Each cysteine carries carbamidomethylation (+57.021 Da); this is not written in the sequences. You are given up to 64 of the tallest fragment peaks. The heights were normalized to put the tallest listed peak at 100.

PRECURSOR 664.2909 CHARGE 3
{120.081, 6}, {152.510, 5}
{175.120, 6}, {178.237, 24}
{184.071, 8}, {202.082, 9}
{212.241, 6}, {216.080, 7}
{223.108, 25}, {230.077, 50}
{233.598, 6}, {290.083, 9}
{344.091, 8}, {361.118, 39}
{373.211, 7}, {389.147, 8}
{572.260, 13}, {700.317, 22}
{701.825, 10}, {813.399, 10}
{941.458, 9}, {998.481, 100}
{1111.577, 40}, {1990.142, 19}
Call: NDMVECMLGQIQHMER
ID confidence: confident
Alternatives: none close
Molecular formula: C79H131N25O27S4
Calculated mass: 1989.8529 Da
Error: -1.0 ppm
Share of listed intensity explained: 73%
Bonds covered: 10 of 15
Precursor neutral mass: 1989.851 Da
Residues the ladder does not order: N1-D2, V4-E5, C6-M7, H13-E15
What each peak is:
175.120: y1
202.082: a2
230.077: b2
344.091: b3-NH3
361.118: b3
389.147: internal-VEC
572.260: y4
700.317: y5
701.825: y11(2+)
813.399: y6
941.458: y7
998.481: y8
1111.577: y9

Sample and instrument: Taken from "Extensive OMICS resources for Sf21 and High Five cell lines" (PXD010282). Organisms in this study: Spodoptera frugiperda and Trichoplusia ni. Sample details: strain: High Five; material: cells; extract: tryptic peptides, high pH reversed-phase prefractionated; method: MaxQuant Andromeda peak list, HCD FTMS. Cleavage enzyme: trypsin. Fragment peaks have been charge-reduced to 1+ wherever their charge could be determined.